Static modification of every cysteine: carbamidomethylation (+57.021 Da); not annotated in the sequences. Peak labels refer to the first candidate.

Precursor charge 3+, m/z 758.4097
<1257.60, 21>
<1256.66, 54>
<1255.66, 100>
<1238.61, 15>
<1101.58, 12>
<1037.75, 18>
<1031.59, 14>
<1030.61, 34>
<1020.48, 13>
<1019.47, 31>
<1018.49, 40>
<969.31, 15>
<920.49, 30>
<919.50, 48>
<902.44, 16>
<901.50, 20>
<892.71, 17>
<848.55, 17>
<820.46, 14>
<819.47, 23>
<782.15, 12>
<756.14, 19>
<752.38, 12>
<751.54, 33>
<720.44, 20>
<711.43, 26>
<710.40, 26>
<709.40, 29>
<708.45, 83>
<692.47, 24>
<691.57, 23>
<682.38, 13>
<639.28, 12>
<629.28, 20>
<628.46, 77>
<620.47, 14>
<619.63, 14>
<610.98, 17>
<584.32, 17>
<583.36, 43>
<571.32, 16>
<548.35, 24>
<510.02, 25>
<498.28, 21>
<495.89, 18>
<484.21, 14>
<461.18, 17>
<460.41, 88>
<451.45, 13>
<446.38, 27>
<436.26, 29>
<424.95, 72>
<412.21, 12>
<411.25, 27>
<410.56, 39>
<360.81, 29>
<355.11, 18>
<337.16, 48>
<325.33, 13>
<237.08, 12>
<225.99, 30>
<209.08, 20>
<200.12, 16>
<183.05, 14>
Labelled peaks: {"y4": 498.28, "y6": 708.45, "y9": 1030.61, "y11": 1255.66, "y11++": 628.46, "y14++": 782.15, "y17++": 969.31, "y18++": 1037.75, "y19++": 1101.58, "b2": 200.12, "b3": 337.16, "b4": 436.26, "b5": 583.36, "b6": 711.43, "b7": 848.55, "b7++": 424.95, "b8++": 460.41, "b9": 1018.49, "b9++": 510.02, "b2-NH3": 183.05, "y8++ or b8-H2O++": 451.45, "y8 or b8-H2O": 901.50, "b8 or y16++": 919.50, "b5 isotope": 584.32, "y6 isotope": 709.40, "b9 isotope": 1019.47, "y9 isotope": 1031.59, "y11 isotope": 1256.66}
Suggested sequence: AQHVFQHAVPQEGK(+8)PITNQK(+8) (almost certain)
PTMs: a heavy SILAC label on K14 and a heavy SILAC label on K20
Chemical formula: C88[13C]12H157N27[15N]4O29
Calculated monoisotopic mass: 2272.2047 Da
From protein: Bleomycin hydrolase (BLMH, Q13867)
Neutral mass: 2272.207 Da

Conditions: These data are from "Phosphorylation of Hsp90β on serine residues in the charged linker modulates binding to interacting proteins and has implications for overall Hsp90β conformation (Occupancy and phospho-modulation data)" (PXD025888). In terms of species, the sample is from Homo sapiens. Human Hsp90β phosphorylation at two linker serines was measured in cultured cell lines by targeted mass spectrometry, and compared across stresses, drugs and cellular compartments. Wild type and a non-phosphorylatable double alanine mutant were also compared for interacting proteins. Mass spectrometer: Orbitrap Fusion. Fragments were measured at unit resolution, so match them within 0.5 m/z.